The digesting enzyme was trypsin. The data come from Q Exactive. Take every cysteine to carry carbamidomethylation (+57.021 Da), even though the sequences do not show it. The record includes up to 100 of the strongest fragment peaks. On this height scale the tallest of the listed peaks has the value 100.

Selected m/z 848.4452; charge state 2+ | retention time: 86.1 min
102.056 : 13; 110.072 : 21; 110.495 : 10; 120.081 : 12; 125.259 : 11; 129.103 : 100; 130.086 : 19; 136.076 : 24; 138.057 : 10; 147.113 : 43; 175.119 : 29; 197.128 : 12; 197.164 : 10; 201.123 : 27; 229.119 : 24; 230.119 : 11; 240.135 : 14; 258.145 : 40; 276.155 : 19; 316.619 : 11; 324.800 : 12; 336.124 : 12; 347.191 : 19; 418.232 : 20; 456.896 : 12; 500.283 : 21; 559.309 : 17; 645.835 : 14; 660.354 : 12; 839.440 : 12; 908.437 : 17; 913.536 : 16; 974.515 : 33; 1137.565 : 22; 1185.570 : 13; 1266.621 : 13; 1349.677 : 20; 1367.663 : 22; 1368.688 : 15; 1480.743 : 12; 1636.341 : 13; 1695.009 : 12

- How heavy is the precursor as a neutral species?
  Taking the proton mass 1.00728 off the m/z and then multiplying by 2 gives 1694.876 Da.

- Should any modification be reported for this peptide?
  No, none to report.

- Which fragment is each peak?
  147.11 y1 +K; 276.16 y2 +E; 347.19 y3 +A; 418.23 y4 +A; 660.35 y6 +LE; 974.52 y9 +GEK; 1137.57 y10 +Y; 1266.62 y11 +E; 1367.66 y12 +T; 1480.74 y13 +L; 559.31 b5; 908.44 b8 +YGE; 1349.68 b12; 129.10 y1-H2O; 130.09 y1-NH3; 258.15 y2-H2O; 839.44 prec-H2O++; 201.12 SL internal; 102.06 Imm-E; 136.08 Imm-Y

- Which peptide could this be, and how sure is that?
  KSLTEYGEKLEAAEK
Chance of being right: 0.99

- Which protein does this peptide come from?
  Chaperone protein DnaK (dnaK, Q7WGI4), residues 549 to 563.

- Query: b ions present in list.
  b5, b8 and b12.

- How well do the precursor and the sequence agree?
  The m/z should be 848.4436 in theory, so the error is +1.9 ppm.

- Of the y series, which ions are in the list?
  y1, y2, y3, y4, y6, y9, y10, y11, y12 and y13.